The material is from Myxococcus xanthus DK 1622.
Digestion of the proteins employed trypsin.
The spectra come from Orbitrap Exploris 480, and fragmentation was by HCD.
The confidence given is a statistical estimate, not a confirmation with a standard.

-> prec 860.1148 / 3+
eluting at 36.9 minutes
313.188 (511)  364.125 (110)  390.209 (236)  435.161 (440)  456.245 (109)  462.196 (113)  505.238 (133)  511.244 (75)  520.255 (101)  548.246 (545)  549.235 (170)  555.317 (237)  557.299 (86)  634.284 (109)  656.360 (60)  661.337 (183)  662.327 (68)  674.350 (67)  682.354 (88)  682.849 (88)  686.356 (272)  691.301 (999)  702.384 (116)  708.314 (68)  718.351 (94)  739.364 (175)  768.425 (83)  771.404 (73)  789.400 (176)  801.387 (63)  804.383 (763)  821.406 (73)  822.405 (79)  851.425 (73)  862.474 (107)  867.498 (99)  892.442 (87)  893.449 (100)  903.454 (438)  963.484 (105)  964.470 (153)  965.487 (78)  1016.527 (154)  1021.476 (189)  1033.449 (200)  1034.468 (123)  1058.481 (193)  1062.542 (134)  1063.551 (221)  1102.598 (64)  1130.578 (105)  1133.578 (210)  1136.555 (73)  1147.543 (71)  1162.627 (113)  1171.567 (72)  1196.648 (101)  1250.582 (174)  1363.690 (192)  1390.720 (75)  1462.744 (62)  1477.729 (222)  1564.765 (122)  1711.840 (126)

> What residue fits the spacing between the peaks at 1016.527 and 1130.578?
The distance between the peaks is 114.051, which fits the residue mass of asparagine (N), 114.043.

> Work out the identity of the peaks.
{"b3+": 313.188, "y4+": 390.209, "internal PGTSL": 456.245, "internal PSYN": 462.196, "y5+": 505.238, "internal PGTSLV": 555.317, "y6+": 634.284, "internal PSYNLV": 674.350, "y7+": 691.301, "y14++": 739.364, "b8+": 768.425, "y8+": 804.383, "b9+": 867.498, "y9+": 903.454, "y10+": 1016.527, "y11+": 1130.578, "y22++": 1133.578, "y14+": 1477.729, "y15+": 1564.765, "y16+": 1711.840}

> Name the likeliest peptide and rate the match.
  NVVPGTSLVFSPSYNLVLGEN[Deamidated]GTGR | 0.90

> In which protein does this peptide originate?
Uncharacterized protein (MXAN_6198, Q1CZ44), residues 54 to 78.

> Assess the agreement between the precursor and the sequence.
Taking 860.1098 as the calculated m/z, the error equals +5.8 ppm.

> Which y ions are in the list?
y4, y5, y6, y7, y8, y9, y10, y11, y14, y15, y16 and y22.